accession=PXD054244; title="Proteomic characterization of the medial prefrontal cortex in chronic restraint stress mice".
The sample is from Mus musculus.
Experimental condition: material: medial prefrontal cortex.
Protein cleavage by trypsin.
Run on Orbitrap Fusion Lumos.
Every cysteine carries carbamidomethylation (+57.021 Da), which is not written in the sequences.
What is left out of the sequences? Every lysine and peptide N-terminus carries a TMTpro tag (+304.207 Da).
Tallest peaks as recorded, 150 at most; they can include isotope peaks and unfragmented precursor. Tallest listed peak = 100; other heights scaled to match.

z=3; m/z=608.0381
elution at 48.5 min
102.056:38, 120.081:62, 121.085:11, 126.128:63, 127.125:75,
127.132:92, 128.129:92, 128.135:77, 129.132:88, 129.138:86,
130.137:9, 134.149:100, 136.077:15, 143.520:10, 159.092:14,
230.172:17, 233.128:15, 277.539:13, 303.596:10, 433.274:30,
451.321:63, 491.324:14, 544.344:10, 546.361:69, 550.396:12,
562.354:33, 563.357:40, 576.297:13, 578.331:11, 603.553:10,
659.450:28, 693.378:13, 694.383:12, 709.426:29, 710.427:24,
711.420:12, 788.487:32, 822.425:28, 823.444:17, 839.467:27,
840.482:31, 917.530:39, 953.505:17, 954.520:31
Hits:
1) QLIEELQNVK (prob. 0.99)
Modifications: only the fixed ones
Chemical formula: C69[13C]14H142N16[15N]4O24
Calculated monoisotopic mass: 1821.0857 Da
Cleavages seen: 7 of 9
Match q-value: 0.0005
Organism: Mus musculus
Measured neutral mass: 1821.092 Da
Residues whose order the peaks leave open: L6-N8
Ion assignments: 451.321 (y1), 550.396 (y2), 433.274 (b1), 546.361 (b2), 659.450 (b3), 788.487 (b4), 917.530 (b5), 102.056 (Imm-E), 126.128 (reporter), 127.125 (reporter), 127.132 (reporter), 128.129 (reporter), 128.135 (reporter), 129.132 (reporter), 129.138 (reporter), 130.137 (reporter), 134.149 (reporter)